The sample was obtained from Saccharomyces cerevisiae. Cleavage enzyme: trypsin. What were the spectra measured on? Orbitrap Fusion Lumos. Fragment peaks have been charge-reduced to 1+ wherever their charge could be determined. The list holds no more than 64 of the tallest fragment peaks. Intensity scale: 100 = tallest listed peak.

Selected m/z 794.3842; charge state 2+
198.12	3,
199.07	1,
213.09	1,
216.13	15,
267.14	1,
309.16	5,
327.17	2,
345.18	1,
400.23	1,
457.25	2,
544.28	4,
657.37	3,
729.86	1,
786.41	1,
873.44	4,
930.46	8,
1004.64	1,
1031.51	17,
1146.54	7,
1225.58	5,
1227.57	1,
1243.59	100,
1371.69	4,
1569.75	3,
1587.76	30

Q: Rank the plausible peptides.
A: [+42.0106]-SSKPDTGSEISGPQR
Estimated confidence: firm

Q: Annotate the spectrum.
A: 400.23 = y3 | 457.25 = y4 | 544.28 = y5 | 657.37 = y6 | 786.41 = y7 | 873.44 = y8 | 930.46 = y9 | 1031.51 = y10 | 1146.54 = y11 | 1243.59 = y12 | 1371.69 = y13 | 729.86 = y14^2 | 345.18 = b3 | 1225.58 = y12-H2O | 199.07 = b2-H2O | 327.17 = b3-H2O | 1587.76 = parent | 198.12 = internal SK-H2O | 213.09 = internal PD | 216.13 = internal SK

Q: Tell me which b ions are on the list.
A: b3.